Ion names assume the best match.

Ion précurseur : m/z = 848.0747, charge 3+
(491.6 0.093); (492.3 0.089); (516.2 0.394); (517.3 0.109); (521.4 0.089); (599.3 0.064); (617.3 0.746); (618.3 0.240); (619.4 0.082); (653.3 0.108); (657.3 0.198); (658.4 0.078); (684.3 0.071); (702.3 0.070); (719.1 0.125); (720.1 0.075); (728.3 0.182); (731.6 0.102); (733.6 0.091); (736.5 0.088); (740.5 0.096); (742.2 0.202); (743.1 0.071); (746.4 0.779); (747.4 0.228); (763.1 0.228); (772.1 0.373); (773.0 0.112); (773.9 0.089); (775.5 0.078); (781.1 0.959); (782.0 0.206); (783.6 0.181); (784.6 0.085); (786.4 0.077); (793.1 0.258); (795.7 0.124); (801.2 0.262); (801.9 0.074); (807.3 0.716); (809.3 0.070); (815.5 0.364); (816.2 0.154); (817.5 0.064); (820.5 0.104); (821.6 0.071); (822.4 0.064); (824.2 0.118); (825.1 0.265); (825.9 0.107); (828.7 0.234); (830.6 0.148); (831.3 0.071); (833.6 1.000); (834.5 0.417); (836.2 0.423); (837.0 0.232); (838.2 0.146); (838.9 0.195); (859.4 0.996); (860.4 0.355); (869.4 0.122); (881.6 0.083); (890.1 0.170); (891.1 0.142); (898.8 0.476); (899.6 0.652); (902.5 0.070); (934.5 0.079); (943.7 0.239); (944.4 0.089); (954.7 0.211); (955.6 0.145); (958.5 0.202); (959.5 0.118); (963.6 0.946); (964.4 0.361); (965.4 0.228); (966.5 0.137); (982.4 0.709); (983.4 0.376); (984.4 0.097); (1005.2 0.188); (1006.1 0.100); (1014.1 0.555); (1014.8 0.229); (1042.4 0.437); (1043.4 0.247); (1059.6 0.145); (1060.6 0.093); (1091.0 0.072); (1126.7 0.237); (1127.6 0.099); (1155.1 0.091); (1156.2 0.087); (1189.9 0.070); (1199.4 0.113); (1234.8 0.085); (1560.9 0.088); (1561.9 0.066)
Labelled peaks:
y5 516.2
y6 617.3
y7 746.4
y8 859.4
y9 958.5
y10 1059.6
y14 1560.9
y14^2 781.1
y17^2 943.7
b5 657.3
b7 869.4
b8 982.4
b13^2 793.1
b15^2 898.8
b16^2 963.6
b17^2 1014.1
b19^2 1126.7
b20^2 1155.1
y6-H2O 599.3
y7-H2O 728.3
y17-H2O^2 934.5
b14-H2O^2 833.6
y5 isotope 517.3
y6 isotope 618.3
b5 isotope 658.4
y7 isotope 747.4
y8 isotope 860.4
y9 isotope 959.5
b8 isotope 983.4
y10 isotope 1060.6
y14 isotope 1561.9
Assignment: QREENPDLPETC(+71.04)TVLETPQGSK
Estimated confidence: likely
Observed mass: 2541.202 Da

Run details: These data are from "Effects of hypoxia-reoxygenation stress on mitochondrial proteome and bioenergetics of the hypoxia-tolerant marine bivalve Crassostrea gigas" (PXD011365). The sample was sourced from Magallana gigas. Recorded for this sample: material: gill mitochondria; extract: phosphoprotein-enriched mitochondrial proteins. Protease: trypsin. Ions fragmented via CID. The fragment scans are low resolution (about ±0.5 m/z).